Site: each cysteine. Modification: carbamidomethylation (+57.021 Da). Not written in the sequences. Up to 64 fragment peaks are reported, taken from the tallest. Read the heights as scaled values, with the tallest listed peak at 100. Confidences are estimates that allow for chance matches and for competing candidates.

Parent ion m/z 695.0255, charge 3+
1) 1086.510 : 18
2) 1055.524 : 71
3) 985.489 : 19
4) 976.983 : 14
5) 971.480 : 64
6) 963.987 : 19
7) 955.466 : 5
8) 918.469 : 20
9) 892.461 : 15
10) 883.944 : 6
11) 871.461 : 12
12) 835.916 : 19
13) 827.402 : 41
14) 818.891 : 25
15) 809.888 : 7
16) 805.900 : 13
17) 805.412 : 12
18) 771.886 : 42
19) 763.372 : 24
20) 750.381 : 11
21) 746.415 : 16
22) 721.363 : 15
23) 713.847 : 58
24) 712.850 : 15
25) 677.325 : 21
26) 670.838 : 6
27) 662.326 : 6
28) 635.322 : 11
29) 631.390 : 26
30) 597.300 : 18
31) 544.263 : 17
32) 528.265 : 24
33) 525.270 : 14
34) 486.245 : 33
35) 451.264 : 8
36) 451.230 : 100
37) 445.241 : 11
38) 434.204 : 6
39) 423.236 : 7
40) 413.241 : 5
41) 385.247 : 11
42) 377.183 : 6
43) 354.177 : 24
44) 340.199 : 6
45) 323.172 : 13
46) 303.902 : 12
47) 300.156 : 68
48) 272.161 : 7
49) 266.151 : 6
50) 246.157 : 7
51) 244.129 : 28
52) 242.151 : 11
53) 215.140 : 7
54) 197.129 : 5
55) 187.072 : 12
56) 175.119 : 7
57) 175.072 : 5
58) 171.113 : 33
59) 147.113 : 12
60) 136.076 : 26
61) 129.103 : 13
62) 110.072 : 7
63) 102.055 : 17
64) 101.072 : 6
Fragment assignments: 147.113 is y1, 631.390 is y5, 746.415 is y6, 918.469 is y8, 1055.524 is y9, 528.265 is y9 2+, 635.322 is y11 2+, 670.838 is y12 2+, 721.363 is y13 2+, 771.886 is y14 2+, 835.916 is y15 2+, 892.461 is y16 2+, 985.489 is y18 2+, 171.113 is b2, 300.156 is b3, 413.241 is b4, 871.461 is b9, 129.103 is y1-H2O, 662.326 is y12-NH3 2+, 712.850 is y13-NH3 2+, 763.372 is y14-NH3 2+, 827.402 is y15-NH3 2+, 883.944 is y16-NH3 2+, 976.983 is y18-NH3 2+, 272.161 is a3, 385.247 is a4, 187.072 is int GE, 242.151 is int LQ, 101.072 is Imm-Q, 102.055 is Imm-E, 110.072 is Imm-H
Best match: LGELQTTAGR[Deamidated]HGDDLRNTK
Certainty: 0.99
Elemental formula: C85H143N29O32
Calculated mass: 2082.0454 Da
Bond coverage: 14 of 18
Observed mass: 2082.055 Da
Stretches of unproven order: G12-D13, L15-T18

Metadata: This one is from Homo sapiens. The proteins had been digested by trypsin. Which fragmentation method? HCD.